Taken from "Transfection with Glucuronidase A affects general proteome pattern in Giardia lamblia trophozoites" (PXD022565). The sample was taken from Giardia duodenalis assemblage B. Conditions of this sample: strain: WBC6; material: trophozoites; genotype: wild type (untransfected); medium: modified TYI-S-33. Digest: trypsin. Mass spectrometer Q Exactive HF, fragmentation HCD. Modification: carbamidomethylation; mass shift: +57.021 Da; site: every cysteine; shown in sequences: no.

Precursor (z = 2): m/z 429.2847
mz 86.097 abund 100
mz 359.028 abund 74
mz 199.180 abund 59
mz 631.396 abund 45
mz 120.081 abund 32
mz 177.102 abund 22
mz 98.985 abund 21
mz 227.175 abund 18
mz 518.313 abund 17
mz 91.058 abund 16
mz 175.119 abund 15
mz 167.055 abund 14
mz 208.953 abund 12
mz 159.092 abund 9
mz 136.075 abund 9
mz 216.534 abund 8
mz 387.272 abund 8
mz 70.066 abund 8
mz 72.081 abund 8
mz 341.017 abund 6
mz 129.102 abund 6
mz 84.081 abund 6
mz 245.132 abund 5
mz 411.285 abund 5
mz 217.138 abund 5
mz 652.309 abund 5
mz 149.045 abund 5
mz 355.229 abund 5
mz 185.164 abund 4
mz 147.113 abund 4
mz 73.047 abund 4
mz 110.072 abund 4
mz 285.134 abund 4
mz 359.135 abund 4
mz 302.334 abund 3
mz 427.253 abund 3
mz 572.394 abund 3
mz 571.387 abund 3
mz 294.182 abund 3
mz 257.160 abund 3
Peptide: LIIMLVR
Assignment confidence: secure, 99%
PTMs: none; Molecular formula: C40H76N10O8S; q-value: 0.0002; Precursor neutral mass: 856.555 Da; Order taken from the database: L5-V6
Identified fragments:
72.08: immonium V
86.10: immonium L/I
175.12: y1
199.18: a2
217.14: int. IM-CO
227.18: b2
245.13: int. IM
257.16: y2-NH3
387.27: y3
518.31: y4
631.40: y5